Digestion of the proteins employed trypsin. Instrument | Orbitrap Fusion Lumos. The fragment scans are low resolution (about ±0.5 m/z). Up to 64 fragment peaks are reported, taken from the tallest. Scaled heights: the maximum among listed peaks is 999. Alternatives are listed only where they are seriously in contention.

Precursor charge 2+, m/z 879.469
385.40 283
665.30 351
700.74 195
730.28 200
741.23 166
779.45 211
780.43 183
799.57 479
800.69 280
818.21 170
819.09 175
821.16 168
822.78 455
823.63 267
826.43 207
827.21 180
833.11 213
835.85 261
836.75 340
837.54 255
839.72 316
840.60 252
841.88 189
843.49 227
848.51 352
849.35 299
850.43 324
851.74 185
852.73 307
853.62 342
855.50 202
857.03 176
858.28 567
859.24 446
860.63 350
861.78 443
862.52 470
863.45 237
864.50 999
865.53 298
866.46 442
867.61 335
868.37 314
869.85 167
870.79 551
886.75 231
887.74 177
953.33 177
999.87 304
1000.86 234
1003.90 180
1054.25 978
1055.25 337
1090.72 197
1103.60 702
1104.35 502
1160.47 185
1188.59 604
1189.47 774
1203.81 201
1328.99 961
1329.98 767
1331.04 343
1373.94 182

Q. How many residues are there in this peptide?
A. Residue count: 17.

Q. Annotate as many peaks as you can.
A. y3 +PLR (385.40) | y7 (799.57) | y12 (1328.99) | y15++ +ASA (779.45) | b12 (1203.81) | b8-H2O (741.23) | parent-H2O++ (870.79) | y7 iso1 (800.69) | y12 iso1 (1329.98)

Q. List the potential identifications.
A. {"ISASAPTMLSPM[Oxidation]GLPLR": "secure, 98%"}

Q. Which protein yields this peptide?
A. C3H1-type domain-containing protein (SELMODRAFT_45658, D8TDW9), residues 234 to 250 (not unique: other genes encoding it, 1).